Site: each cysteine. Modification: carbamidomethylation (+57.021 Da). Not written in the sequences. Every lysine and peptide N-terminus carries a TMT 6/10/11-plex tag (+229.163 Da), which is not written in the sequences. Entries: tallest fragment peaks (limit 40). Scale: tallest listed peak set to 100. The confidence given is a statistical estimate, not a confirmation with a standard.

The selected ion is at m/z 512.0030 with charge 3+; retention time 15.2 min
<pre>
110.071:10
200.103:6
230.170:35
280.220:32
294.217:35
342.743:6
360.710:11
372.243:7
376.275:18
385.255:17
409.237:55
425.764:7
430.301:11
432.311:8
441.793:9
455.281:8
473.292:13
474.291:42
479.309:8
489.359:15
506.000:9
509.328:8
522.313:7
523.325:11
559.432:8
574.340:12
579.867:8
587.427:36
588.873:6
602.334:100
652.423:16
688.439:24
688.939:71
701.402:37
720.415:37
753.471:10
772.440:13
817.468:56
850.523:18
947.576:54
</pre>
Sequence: KPPTYLK (99%)
Elemental formula: C65[13C]12H127N12[15N]3O16; Calculated mass: 1532.9899 Da; Precursor mass error: -1.8 ppm; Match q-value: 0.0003; Measured neutral mass: 1532.987 Da; Residues whose order the peaks leave open: none
Fragment assignments: 376.275 -> y1; 489.359 -> y2; 652.423 -> y3; 753.471 -> y4; 850.523 -> y5; 425.764 -> y5++; 947.576 -> y6; 474.291 -> y6++; 587.427 -> b1; 294.217 -> b1++; 342.743 -> b2++; 441.793 -> b4++; 523.325 -> b5++; 579.867 -> b6++; 559.432 -> a1; 506.000 -> parent-H2O+++; 230.170 -> whole tag
Probably co-isolated: AATEVAQTDLPPTHPIR, charge 4, m/z 512.28; its peaks: 372.243 -> b2; 385.255 -> y3; 473.292 -> b3; 522.313 -> y4; 602.334 -> b4; 701.402 -> b5; 720.415 -> y6; 772.440 -> b6; 817.468 -> y7

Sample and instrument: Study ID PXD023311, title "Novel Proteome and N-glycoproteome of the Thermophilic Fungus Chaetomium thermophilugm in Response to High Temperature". The sample derives from Thermochaetoides thermophila. The sample: strain: CGMCC 3.17990; material: mycelium; medium: CCM medium; time: 3 days growth; temperature: 30, 50 and 55 °C mixed in one TMT set; fraction: 13. The protein sample was treated with trypsin for digestion. Instrument and fragmentation method: Q Exactive Plus, HCD.